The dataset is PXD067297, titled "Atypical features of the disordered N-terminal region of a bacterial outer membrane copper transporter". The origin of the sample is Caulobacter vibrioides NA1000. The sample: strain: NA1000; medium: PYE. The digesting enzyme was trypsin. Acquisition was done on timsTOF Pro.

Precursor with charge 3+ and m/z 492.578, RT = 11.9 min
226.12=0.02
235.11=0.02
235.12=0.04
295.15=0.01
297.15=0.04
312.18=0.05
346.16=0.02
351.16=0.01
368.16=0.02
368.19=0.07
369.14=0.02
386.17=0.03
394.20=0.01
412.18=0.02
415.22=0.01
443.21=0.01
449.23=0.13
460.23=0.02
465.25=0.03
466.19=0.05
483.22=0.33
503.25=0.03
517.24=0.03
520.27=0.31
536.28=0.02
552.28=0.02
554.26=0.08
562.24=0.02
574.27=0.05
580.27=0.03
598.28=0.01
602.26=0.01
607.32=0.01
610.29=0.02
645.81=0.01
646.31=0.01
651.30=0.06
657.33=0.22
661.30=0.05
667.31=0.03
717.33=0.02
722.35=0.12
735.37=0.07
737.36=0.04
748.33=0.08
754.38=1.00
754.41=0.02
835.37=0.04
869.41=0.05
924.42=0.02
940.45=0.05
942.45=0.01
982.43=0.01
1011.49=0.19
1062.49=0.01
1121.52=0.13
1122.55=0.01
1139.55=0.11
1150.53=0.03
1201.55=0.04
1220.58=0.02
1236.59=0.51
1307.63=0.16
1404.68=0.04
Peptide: APAPQAADPHAHHR - very strong
Explained intensity: 82%
Backbone bonds with an ion: 13 of 13
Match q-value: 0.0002
Protein match: Copper resistance protein B (CCNA_01016, A0A0H3C699)
Position in protein: 20-33
Specificity: one end was not made by the enzyme
Peak annotations: 312.18 y2+; 449.23 y3+; 520.27 y4+; 657.33 y5+; 754.38 y6+; 869.41 y7+; 940.45 y8+; 1011.49 y9+; 1139.55 y10+; 1236.59 y11+; 1307.63 y12+; 1404.68 y13+; 465.25 b5+; 536.28 b6+; 607.32 b7+; 722.35 b8+; 651.30 b13++; 295.15 y2-NH3+; 503.25 y4-NH3+; 737.36 y6-NH3+; 1121.52 y10-H2O+; 610.29 y11-NH3++; 645.81 y12-NH3++; 574.27 b12-NH3++; 235.12 internal PH; 297.15 internal APQ; 346.16 internal HAH; 368.19 internal APQA; 386.17 internal QAAD; 443.21 internal PHAH; 483.22 internal HAHH; 580.27 internal PHAHH; 646.31 y12-NH3++ 13C